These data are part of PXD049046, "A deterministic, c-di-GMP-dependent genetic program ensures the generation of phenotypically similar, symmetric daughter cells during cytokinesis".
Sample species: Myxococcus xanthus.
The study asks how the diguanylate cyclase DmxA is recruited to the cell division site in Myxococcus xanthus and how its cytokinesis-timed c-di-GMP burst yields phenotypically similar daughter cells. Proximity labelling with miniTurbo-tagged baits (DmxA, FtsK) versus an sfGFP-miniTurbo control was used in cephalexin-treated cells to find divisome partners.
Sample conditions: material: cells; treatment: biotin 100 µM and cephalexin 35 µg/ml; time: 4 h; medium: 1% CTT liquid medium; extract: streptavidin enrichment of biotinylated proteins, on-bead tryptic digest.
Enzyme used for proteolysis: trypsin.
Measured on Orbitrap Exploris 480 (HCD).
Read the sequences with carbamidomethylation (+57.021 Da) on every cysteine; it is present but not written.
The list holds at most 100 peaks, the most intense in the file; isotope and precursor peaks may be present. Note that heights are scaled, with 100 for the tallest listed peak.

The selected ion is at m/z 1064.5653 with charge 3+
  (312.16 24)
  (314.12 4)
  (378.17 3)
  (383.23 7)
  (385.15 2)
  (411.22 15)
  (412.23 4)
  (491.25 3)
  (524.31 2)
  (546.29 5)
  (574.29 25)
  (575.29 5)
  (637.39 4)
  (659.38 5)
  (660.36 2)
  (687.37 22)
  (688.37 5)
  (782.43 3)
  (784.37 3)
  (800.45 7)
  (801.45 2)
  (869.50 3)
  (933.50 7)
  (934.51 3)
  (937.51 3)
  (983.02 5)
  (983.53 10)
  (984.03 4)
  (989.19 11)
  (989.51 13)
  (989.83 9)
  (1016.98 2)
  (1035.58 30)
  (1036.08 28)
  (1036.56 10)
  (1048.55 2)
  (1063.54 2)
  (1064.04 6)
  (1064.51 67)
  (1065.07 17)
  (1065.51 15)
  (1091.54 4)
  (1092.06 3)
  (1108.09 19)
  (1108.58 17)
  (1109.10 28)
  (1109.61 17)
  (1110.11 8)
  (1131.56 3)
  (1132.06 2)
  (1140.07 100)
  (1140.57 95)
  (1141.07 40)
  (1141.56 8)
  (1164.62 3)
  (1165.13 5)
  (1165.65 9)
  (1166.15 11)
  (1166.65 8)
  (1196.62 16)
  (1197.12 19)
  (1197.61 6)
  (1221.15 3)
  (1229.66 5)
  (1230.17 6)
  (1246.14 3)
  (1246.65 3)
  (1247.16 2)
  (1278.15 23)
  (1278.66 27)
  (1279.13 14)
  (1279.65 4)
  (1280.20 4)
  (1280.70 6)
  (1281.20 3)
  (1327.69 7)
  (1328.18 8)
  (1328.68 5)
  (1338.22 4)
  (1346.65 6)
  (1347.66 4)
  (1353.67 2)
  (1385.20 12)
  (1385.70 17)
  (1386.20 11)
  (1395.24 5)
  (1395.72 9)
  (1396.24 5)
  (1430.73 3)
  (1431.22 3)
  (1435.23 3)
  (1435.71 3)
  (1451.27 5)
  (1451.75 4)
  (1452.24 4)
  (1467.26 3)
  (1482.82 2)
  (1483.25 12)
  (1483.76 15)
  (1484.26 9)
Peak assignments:
1140.07	y20^2
1140.57	y20^2 iso1
1141.07	y20^2 iso2
1278.66	y22^2 iso1
574.29	internal PVDVY
312.16	internal PVD
1278.15	y22^2
1197.12	y21^2 iso1
1385.70	y24^2 iso1
1196.62	y21^2
1483.76	y26^2 iso1
411.22	internal PVDV
1385.20	y24^2
1483.25	y26^2
1386.20	y24^2 iso2
983.53	y17^2 iso1
1484.26	y26^2 iso2
1328.18	y23^2 iso1
800.45	b7
1327.69	y23^2
933.50	y8
1328.68	y23^2 iso2
983.02	y17^2
575.29	internal PVDVY iso1
1165.13	y21-CH4SO^2 iso1
637.39	b6
1091.54	y19^2
984.03	y17^2 iso2
412.23	internal PVDV iso1
1246.65	y22-CH4SO^2 iso1
869.50	y8-CH4SO
1131.56	y20-NH3^2
1164.62	y21-CH4SO^2
1246.14	y22-CH4SO^2
378.17	internal DVY
491.25	internal DVYI
934.51	y8 iso1
1132.06	y20-NH3^2 iso1
1247.16	y22-CH4SO^2 iso2
Putative IDs:
* IIPVDVYIPGCPPRPEQVLDGLM[+15.9949]LLQDK	fairly high
Modifications: oxidation on M23
Monoisotopic mass: 3190.6770 Da
Share of listed intensity explained: 52%
Precursor neutral mass: 3190.674 Da